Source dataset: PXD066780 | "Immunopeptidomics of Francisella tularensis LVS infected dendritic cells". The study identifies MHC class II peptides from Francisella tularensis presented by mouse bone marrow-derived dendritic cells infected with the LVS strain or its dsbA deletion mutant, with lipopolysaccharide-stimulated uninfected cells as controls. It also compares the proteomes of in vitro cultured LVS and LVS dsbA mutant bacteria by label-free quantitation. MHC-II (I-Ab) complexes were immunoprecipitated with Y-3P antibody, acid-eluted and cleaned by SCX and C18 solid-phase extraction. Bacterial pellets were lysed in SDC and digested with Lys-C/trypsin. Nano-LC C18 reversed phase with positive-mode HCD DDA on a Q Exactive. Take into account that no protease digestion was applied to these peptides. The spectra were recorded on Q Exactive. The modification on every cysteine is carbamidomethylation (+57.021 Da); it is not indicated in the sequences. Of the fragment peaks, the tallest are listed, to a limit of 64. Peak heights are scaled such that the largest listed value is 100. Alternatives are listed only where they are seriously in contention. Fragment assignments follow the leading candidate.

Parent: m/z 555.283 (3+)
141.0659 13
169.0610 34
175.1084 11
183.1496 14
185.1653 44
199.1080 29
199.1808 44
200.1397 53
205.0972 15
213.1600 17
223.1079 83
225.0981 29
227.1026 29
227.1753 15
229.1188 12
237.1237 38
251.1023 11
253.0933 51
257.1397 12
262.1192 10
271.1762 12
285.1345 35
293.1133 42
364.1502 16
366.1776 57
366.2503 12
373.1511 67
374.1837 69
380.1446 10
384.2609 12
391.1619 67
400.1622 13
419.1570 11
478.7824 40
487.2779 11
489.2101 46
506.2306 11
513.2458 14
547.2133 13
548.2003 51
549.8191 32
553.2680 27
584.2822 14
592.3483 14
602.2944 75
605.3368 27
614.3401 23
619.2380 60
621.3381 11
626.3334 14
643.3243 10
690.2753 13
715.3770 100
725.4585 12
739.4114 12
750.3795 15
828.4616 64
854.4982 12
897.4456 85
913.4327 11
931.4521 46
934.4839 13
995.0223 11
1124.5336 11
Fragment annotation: 715.3770 -> y6, 602.2944 -> y5, 374.1837 -> y3, 828.4616 -> y7, 619.2380 -> b6-H2O, 366.1776 -> internal LDH, 548.2003 -> b5-H2O, 931.4521 -> b9-H2O, 489.2101 -> y4, 478.7824 -> y8++, 237.1237 -> y2, 169.0610 -> b2-H2O, 549.8191 -> y10++, 605.3368 -> y11-H2O++, 614.3401 -> y11++, 364.1502 -> internal YEA, 584.2822 -> y5-H2O, 513.2458 -> internal LDHF, 400.1622 -> internal DHF, 690.2753 -> b7-H2O, 384.2609 -> internal AAKI, 271.1762 -> internal AAK, 419.1570 -> b4-H2O, 380.1446 -> internal SYE
Interpretation: EGSYEAAKILLDHFA
Conf.: 99%
Elemental formula: C76H114N18O24 | Matched intensity: 47% | Taxon: Mus musculus | Precursor neutral mass: 1662.827 Da | Order not fixed by the main ion series: E1-Y4, F14-A15